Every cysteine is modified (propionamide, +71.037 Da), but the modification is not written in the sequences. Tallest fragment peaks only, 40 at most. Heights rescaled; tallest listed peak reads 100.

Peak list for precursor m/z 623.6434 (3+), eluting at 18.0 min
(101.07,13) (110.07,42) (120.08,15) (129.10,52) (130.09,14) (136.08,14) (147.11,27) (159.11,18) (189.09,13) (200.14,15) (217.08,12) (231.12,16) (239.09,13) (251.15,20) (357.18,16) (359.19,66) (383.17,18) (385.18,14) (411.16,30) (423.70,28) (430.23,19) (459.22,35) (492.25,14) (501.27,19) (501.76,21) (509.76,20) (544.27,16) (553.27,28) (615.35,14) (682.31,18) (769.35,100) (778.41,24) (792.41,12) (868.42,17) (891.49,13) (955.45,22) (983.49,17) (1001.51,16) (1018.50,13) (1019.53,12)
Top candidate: AKHLFTSESVSEGHPDK
Confidence: very high, 99%
PTMs: none | Monoisotopic mass: 1867.9064 Da | Precursor mass error: +1.0 ppm | Explained intensity: 59% | Bond coverage: 8 of 16
Annotation: {"147.11": "y1+", "359.19": "y3+", "553.27": "y5+", "682.31": "y6+", "769.35": "y7+", "385.18": "y7++", "868.42": "y8+", "955.45": "y9+", "200.14": "b2+", "1001.51": "b9+", "129.10": "y1-H2O+", "130.09": "y1-NH3+", "492.25": "b9-H2O++", "189.09": "internal TS", "217.08": "internal SE", "251.15": "internal HL", "411.16": "internal SEGH", "110.07": "H immonium", "120.08": "F immonium"}

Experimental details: Protease for the digest: trypsin. Acquired on Q Exactive.